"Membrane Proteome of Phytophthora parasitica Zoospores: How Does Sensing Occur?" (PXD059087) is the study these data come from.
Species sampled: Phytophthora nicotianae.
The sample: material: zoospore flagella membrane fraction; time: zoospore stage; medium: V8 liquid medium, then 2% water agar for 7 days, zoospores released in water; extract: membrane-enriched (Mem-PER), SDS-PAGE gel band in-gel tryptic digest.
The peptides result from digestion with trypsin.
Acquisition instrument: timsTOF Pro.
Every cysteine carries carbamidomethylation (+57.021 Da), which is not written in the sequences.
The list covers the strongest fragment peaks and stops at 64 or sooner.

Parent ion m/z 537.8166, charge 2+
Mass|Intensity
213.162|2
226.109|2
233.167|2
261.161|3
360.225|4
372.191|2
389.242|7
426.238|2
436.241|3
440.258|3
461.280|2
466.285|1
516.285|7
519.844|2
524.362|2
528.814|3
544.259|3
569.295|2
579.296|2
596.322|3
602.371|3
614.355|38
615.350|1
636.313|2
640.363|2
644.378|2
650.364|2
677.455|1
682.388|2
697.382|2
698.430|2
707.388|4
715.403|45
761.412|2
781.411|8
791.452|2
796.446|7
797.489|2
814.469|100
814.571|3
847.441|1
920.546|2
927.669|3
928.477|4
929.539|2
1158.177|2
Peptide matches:
  FLVTPQLEK: 99%
Chemical formula: C51H83N11O14
Mass error: +6.1 ppm
Bond coverage: 4 of 8
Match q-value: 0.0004
Neutral mass: 1073.619 Da
Identified fragments:
ion	m/z
internal LV	213.162
a2	233.167
b2	261.161
y3	389.242
internal VTPQ	426.238
b4	461.280
prec-H2O^2+	528.814
y5	614.355
y6	715.403
y7	814.469